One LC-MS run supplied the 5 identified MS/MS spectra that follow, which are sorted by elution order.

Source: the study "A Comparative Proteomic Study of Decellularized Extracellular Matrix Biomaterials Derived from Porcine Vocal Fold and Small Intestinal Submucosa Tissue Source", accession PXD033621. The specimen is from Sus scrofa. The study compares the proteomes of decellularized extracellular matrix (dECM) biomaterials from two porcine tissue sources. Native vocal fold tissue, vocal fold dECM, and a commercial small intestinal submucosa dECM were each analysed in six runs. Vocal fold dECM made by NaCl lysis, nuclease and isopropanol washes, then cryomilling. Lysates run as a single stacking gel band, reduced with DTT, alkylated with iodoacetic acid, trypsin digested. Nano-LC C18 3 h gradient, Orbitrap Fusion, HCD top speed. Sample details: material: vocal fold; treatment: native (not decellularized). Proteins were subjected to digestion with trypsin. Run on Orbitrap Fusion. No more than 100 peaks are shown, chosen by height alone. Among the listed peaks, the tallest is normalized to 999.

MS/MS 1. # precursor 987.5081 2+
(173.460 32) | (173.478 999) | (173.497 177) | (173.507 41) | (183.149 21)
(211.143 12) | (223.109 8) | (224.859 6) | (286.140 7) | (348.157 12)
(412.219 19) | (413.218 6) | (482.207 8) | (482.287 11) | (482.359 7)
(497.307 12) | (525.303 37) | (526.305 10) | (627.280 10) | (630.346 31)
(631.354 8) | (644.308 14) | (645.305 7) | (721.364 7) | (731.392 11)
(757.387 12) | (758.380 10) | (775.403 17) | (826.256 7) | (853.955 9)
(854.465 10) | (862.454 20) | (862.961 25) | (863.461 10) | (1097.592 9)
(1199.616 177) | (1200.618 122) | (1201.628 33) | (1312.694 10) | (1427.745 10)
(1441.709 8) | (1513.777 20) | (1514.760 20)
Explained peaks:
mz,ion
630.35,y6
731.39,y7 +T
1199.62,y11
1312.69,y12 +I
1513.78,y14 +SN
757.39,y14++
862.45,y16++ +PI
348.16,b3 +SYP
775.40,b7
1441.71,b13
853.96,y16-NH3++
644.31,b6-H2O
758.38,b7-NH3
223.11,a2
631.35,y6 13C
645.31,b6-H2O 13C
862.96,y16++ 13C
863.46,y16++ 13C2
1200.62,y11 13C
1201.63,y11 13C2
Rank 1: SYPISNIPEELTPVATDK, 0.90
Mods: none
Molecular formula: C88H140N20O31
Mass error: +1.2 ppm
Intensity explained: 28%
Bonds covered: 8 of 17
Order taken from the database: S1-Y2, S5-N6, P8-L11, V14-K18

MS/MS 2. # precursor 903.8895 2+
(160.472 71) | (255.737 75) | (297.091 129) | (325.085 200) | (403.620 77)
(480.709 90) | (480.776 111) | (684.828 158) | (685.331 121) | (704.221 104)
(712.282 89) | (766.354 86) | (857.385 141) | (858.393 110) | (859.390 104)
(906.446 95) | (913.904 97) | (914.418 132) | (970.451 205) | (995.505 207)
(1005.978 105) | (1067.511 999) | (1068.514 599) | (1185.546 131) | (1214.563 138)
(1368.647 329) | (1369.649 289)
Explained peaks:
mz,ion
857.39,y7
970.45,y8 +I
1067.51,y9 +P
1214.56,y10 +F
1368.65,y12 +PG
684.83,y12++
325.09,b2 +YC[+58.0055]
297.09,a2
685.33,y12++ 13C
858.39,y7 13C
859.39,y7 13C2
1068.51,y9 13C
1369.65,y12 13C
Rank 1: YC[+58.0055]NPGFPIGC[+58.0055]YITDK, 0.90
Mods: carboxymethylation on C2 and carboxymethylation on C10
Molecular formula: C81H115N17O26S2
Mass error: +0.2 ppm
Intensity explained: 71%
Bonds covered: 6 of 14
Order taken from the database: Y1-C2, P4-G5, G9-K15

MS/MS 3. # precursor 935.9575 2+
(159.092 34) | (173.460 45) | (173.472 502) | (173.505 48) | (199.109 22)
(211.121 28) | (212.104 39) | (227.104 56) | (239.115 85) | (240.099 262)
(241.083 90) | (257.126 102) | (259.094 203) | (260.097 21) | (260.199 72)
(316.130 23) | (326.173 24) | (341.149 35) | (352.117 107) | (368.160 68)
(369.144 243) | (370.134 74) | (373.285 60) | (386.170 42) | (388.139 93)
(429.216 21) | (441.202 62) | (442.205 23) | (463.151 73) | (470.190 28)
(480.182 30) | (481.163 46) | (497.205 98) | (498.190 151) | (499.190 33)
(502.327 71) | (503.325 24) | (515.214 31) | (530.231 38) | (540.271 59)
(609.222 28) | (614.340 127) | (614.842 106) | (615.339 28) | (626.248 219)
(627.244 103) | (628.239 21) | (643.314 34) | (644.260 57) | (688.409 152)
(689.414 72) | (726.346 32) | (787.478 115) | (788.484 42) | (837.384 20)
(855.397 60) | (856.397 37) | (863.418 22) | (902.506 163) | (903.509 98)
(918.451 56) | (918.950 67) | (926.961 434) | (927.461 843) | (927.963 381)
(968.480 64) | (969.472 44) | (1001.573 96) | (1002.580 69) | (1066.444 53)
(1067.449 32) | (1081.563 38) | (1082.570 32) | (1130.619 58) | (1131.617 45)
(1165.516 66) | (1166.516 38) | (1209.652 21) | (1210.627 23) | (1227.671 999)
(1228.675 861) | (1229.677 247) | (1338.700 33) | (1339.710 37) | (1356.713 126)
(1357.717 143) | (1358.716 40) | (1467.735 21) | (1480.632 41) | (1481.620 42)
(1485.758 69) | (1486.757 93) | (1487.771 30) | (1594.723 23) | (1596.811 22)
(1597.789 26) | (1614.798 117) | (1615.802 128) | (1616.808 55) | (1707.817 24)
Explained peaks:
mz,ion
260.20,y2 +LK
373.29,y3 +L
502.33,y4 +E
688.41,y5 +W
787.48,y6 +V
902.51,y7 +D
1001.57,y8 +V
1130.62,y9 +E
1227.67,y10 +P
614.34,y10++
1356.71,y11 +E
1485.76,y12 +E
1614.80,y13 +E
257.13,b2 +QQ
386.17,b3 +E
515.21,b4 +E
644.26,b5 +E
1209.65,y10-H2O
1338.70,y11-H2O
1597.79,y13-NH3
863.42,y14-NH3++
239.12,b2-H2O
240.10,b2-NH3
368.16,b3-H2O
369.14,b3-NH3
497.21,b4-H2O
498.19,b4-NH3
626.25,b5-H2O
1066.44,b9-H2O
1165.52,b10-H2O
1480.63,b12-H2O
1481.62,b12-NH3
926.96,parent-H2O++
199.11,internal EP-CO
227.10,internal EP
241.08,internal EE-H2O
259.09,internal EE
316.13,internal WE
326.17,internal PEV
388.14,internal EEE
429.22,internal WEL
441.20,internal PEVD
530.23,internal DVWE
540.27,internal PEVDV
159.09,immonium W
260.10,internal EE 13C
442.21,internal PEVD 13C
499.19,b4-NH3 13C
503.33,y4 13C
614.84,y10++ 13C
615.34,y10++ 13C2
689.41,y5 13C
788.48,y6 13C
903.51,y7 13C
927.46,parent-H2O++ 13C
927.96,parent-H2O++ 13C2
1002.58,y8 13C
1067.45,b9-H2O 13C
1131.62,y9 13C
1166.52,b10-H2O 13C
1228.68,y10 13C
1229.68,y10 13C2
1339.71,y11-H2O 13C
1357.72,y11 13C
1358.72,y11 13C2
1486.76,y12 13C
1487.77,y12 13C2
1615.80,y13 13C
1616.81,y13 13C2
Rank 1: QQEEEPEVDVWELLK, 0.99
Mods: none
Molecular formula: C83H127N19O30
Mass error: +0.4 ppm
Intensity explained: 83%
Bonds covered: 12 of 14
Order taken from the database: L14-K15

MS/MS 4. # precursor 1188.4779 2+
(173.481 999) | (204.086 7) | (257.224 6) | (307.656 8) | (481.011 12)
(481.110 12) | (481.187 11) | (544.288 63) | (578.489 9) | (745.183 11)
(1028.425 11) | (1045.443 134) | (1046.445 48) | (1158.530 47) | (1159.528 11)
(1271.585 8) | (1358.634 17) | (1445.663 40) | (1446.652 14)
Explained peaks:
mz,ion
544.29,y4
1045.44,y9
1158.53,y10 +L
1358.63,y12 +SI
1445.66,y13 +S
745.18,b6
1028.43,y9-NH3
1046.45,y9 13C
1159.53,y10 13C
Rank 1: DSC[+58.0055]GC[+58.0055]YSVSSILPGC[+58.0055]ADPWNK, 0.90
Mods: carboxymethylation on C3, carboxymethylation on C5 and carboxymethylation on C15
Molecular formula: C99H146N24O38S3
Mass error: +0.9 ppm
Intensity explained: 26%
Bonds covered: 6 of 20
Order taken from the database: D1-Y6, S7-V8, S10-I11, P13-D17, P18-K21

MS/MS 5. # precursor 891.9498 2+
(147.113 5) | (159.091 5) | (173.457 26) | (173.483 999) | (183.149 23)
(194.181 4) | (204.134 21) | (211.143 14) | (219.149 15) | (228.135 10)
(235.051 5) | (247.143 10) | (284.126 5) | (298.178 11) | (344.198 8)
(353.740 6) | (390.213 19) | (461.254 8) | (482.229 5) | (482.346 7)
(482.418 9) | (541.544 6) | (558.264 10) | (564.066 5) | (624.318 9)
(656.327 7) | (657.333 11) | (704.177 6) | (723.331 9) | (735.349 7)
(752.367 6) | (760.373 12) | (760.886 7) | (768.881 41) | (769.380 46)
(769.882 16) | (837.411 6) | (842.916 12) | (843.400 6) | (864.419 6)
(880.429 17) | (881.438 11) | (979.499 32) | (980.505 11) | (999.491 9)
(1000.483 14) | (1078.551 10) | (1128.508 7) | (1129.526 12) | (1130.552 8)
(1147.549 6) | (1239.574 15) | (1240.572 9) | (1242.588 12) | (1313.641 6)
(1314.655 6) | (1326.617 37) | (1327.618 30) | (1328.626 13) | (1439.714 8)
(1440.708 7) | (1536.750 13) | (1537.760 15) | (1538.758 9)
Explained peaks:
mz,ion
147.11,y1 +K
204.13,y2 +G
390.21,y3 +W
461.25,y4 +A
624.32,y5 +Y
752.37,y6 +Q
880.43,y7 +Q
979.50,y8 +V
1239.57,y10 +C[+58.0055]V
1326.62,y11 +S
1536.75,y13 +PL
768.88,y13++
247.14,b2 +VF
344.20,b3 +P
735.35,y6-NH3
219.15,a2
159.09,immonium W
769.38,y13++ 13C
769.88,y13++ 13C2
881.44,y7 13C
980.51,y8 13C
1240.57,y10 13C
1327.62,y11 13C
1328.63,y11 13C2
1537.76,y13 13C
1538.76,y13 13C2
Rank 1: VFPLSC[+58.0055]VVQQYAWGK, 0.99
Mods: carboxymethylation on C6
Molecular formula: C84H123N19O22S
Mass error: +2.2 ppm
Intensity explained: 24%
Bonds covered: 12 of 14
Order taken from the database: V1-F2, C6-V7